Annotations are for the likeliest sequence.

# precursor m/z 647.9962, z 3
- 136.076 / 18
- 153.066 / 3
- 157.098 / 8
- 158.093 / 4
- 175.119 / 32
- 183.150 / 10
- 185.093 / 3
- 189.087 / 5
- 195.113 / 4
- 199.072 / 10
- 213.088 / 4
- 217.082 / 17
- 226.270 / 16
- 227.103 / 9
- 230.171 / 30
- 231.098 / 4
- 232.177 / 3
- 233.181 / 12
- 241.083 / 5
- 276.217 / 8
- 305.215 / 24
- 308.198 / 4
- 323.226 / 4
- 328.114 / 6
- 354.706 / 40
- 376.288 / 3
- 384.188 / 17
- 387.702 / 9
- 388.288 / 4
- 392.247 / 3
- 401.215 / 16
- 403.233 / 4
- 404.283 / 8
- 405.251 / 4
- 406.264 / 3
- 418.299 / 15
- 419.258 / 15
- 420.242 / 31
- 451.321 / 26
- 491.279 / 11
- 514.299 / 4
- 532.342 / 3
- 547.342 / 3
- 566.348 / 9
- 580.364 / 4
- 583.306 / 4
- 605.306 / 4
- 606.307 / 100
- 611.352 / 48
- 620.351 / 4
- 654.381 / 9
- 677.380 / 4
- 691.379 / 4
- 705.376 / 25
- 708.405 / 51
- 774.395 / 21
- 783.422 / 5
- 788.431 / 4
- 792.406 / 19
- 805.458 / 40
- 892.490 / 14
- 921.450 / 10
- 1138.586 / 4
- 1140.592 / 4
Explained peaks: 175.119 is y1 +R | 401.215 is y3 +PE | 514.299 is y4 +L | 611.352 is y5 +P | 708.405 is y6 +P | 354.706 is y6++ | 805.458 is y7 +P | 403.233 is y7++ | 892.490 is y8 +S | 420.242 is b1 +[TMTpro]-D | 491.279 is b2 +A | 606.307 is b3 +D | 705.376 is b4 +V | 792.406 is b5 +S | 921.450 is b6 +E | 158.093 is y1-NH3 | 384.188 is y3-NH3 | 691.379 is y6-NH3 | 788.431 is y7-NH3 | 774.395 is b5-H2O | 392.247 is a1 | 677.380 is a4 | 157.098 is int. SP-CO | 185.093 is int. SP | 189.087 is int. SE-CO | 195.113 is int. PP | 199.072 is int. SE-H2O | 217.082 is int. SE | 227.103 is int. PE | 308.198 is int. PPL | 405.251 is int. PPPL | 305.215 is cleaved tag
Rank 1: [TMTpro]-DADVSEESPPPLPER
How sure: 0.99
Chemical formula: C77[13C]7H133N19[15N]2O31; Bond coverage: 13 of 14; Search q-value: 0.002

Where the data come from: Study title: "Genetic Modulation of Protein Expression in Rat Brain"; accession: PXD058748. The sample was sourced from Rattus norvegicus. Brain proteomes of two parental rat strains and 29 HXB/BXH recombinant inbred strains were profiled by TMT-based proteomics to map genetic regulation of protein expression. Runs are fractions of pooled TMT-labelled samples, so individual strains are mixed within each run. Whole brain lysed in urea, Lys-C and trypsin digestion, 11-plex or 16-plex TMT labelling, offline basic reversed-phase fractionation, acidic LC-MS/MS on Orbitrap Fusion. The proteins were cleaved with trypsin. Run on Orbitrap Fusion, fragmented with HCD.